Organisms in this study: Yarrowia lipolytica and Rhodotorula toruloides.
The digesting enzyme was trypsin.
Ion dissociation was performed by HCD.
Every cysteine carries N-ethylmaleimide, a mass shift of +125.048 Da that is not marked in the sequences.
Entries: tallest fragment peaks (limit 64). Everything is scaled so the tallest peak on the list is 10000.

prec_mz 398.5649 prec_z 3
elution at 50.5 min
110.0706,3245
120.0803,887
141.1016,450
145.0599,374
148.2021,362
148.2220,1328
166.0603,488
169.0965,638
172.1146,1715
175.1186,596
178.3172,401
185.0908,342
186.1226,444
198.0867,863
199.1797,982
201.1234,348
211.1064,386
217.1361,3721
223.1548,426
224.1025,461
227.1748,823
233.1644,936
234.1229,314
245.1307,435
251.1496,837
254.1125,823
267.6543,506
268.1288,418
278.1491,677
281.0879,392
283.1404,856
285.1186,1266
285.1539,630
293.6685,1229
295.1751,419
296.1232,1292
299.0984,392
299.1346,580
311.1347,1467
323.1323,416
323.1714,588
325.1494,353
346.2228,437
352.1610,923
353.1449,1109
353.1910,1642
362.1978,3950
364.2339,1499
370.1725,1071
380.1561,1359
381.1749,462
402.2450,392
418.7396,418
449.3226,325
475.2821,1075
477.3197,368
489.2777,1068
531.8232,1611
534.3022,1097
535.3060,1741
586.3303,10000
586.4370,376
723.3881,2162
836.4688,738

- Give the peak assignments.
  110.0706: imm(H), 175.1186: y1, 185.0908: internal-PS, 199.1797: internal-LL-CO, 201.1234: internal-SI, 217.1361: a2, 223.1548: internal-IH-CO, 227.1748: internal-LL, 245.1307: b2, 251.1496: internal-IH, 285.1539: y5-NH3^2, 293.6685: y5^2, 353.1910: y6-H2O^2, 362.1978: y6^2, 364.2339: internal-LIH, 402.2450: y3, 418.7396: y7^2, 475.2821: y8^2, 477.3197: internal-LLIH, 489.2777: y4, 531.8232: y9^2, 586.3303: y5, 723.3881: y6, 836.4688: y7

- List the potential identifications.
  MLLIHPSINR, almost certain

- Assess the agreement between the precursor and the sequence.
  The calculated m/z equals 398.5656; accordingly, the error equals -1.8 ppm.

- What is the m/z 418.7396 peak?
  That peak, m/z 418.7396, is y7^2: the last 7 residues (IHPSINR), charge 2+.

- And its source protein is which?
  BY PROTMAP: gi|472586206|gb|EMS23734.1| MOSC domain containing protein [Rhodosporidium toruloides NP11] gi|647397708|emb|CDR40944.1| RHTO0S05e09406g1_1 [Rhodosporidium toruloides] (FGENESH: predicted gene_12.249, A0A0K3CMM1, Rhodotorula toruloides), residues 69 to 78 (other genes whose proteins hold it: 2).

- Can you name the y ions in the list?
  y1, y3, y4, y5, y6, y7, y8 and y9.